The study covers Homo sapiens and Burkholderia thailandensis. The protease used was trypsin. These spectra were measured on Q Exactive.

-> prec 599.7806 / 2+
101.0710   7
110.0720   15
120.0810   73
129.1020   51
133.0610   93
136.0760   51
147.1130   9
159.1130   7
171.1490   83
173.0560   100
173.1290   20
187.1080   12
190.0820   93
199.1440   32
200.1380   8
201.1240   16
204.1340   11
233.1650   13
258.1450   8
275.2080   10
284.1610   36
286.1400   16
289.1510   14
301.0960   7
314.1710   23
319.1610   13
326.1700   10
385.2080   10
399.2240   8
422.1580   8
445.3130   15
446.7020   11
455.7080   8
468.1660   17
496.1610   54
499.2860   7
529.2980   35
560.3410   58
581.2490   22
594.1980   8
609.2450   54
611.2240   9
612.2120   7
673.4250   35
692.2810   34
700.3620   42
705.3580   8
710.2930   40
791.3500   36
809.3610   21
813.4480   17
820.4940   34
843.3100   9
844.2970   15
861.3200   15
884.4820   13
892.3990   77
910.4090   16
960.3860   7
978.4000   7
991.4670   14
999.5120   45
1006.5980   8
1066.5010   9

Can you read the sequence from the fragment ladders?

Since the precursor at m/z 599.7806 has charge 2+, its neutral mass is 1197.547 Da.

Stepping through the y ions from the C-terminus, beginning from water plus a proton (19.018):
y1 133.0610: +114.0432 = N
y2 190.0820: +57.0210 = G
y3 289.1510: +99.0690 = V
Remainder from the last y ion to MH+: 909.40 = an unassigned stretch

Take a proton (1.007) as the start and read the b series from the N-terminus:
b? 496.1610: +495.1537 = an unassigned stretch
b? 609.2450: +113.0840 = L/I
b? 710.2930: +101.0480 = T
b? 809.3610: +99.0680 = V
b? 910.4090: +101.0480 = T
b? 1066.5010: +156.0920 = a mass that would fit R, or G + V
The last b ion falls 114.04 short of MH+ minus water, which corresponds to N

The steps fix [495.1537 Da]LTVTVGN, where a mass stands for residues that they leave open. Read L as L or I.

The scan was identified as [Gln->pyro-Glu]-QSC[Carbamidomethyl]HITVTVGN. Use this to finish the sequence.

The gap of 495.1537 is [Gln->pyro-Glu]-QSC[Carbamidomethyl]H, calculated 495.154.
Its calculated mass is 1197.545 Da, and the precursor gives 1197.547.

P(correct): 0.99
Fragment assignments: 101.0710 = immonium Q | 110.0720 = immonium H | 133.0610 = y1 | 173.0560 = y2-NH3 | 173.1290 = internal TV-CO | 190.0820 = y2 | 201.1240 = internal TV | 258.1450 = internal TVG | 289.1510 = y3 | 446.7020 = b8-H2O^2 | 455.7080 = b8^2 | 468.1660 = a4 | 496.1610 = b4 | 581.2490 = a5 | 609.2450 = b5 | 692.2810 = b6-H2O | 710.2930 = b6 | 791.3500 = b7-H2O | 809.3610 = b7 | 892.3990 = b8-H2O | 910.4090 = b8 | 991.4670 = b9-H2O | 1066.5010 = b10